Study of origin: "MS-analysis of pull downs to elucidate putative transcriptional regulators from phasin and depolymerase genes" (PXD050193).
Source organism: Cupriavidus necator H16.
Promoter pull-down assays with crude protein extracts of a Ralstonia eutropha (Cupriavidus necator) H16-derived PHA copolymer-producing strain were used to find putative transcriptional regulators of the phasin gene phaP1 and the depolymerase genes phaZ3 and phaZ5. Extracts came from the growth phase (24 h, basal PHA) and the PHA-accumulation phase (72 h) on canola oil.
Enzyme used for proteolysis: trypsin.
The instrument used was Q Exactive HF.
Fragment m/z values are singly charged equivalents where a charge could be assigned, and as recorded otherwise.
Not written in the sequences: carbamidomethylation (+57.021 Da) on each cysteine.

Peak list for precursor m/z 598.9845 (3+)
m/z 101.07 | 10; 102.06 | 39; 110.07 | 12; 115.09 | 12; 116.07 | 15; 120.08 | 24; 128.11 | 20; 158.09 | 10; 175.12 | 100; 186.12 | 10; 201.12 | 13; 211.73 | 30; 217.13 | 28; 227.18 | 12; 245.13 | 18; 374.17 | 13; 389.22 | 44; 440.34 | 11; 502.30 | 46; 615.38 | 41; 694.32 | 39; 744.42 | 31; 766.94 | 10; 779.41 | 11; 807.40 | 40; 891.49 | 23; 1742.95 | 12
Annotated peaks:
175.12 → y1+
389.22 → y3+
502.30 → y4+
615.38 → y5+
744.42 → y6+
891.49 → y7+
694.32 → b7+
807.40 → b8+
158.09 → y1-NH3+
115.09 → a2+
217.13 → PF-CO internal
227.18 → LL internal
245.13 → PF internal
374.17 → PFE internal
102.06 → Imm-E
110.07 → Imm-H
120.08 → Imm-F
Proposed peptide: AALDHADLPFELLVDR (99%)
Elemental formula: C81H127N21O25
Calculated mass: 1793.9312 Da
Intensity explained: 79%
Bond coverage: 8 of 15
Protein's organism: Cupriavidus necator
Measured neutral mass: 1793.932 Da